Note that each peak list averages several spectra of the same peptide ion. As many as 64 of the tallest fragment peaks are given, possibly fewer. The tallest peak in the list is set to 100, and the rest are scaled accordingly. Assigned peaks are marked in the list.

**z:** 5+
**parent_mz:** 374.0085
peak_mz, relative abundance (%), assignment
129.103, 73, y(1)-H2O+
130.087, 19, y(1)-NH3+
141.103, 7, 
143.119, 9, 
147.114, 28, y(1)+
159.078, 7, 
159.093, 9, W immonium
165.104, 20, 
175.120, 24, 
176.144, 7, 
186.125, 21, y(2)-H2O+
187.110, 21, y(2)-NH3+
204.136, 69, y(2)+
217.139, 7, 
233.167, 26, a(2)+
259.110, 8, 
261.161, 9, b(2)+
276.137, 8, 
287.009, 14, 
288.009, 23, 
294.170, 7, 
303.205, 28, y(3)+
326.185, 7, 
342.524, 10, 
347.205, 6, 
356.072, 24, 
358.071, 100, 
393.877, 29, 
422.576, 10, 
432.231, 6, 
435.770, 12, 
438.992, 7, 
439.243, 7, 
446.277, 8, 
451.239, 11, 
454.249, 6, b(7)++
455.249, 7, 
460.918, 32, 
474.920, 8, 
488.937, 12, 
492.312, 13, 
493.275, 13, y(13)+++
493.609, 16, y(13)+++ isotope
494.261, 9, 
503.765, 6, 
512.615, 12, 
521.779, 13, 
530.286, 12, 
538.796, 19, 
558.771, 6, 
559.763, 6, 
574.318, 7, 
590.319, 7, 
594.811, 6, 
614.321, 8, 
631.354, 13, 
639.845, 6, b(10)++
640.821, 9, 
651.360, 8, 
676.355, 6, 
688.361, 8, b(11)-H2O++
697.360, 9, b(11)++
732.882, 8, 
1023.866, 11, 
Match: LFQHRPQWGKDVAVGK [firm]
Modifications: none
Calculated mass: 1865.0060 Da
Matched intensity: 37%
Bonds covered: 8 of 15
Protein's organism: Escherichia coli
Order not shown by the fragments: L1-F2, H4-Q7, W8-K10, V12-A13

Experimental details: The sample originates from Escherichia coli. Method used for fragmentation: HCD.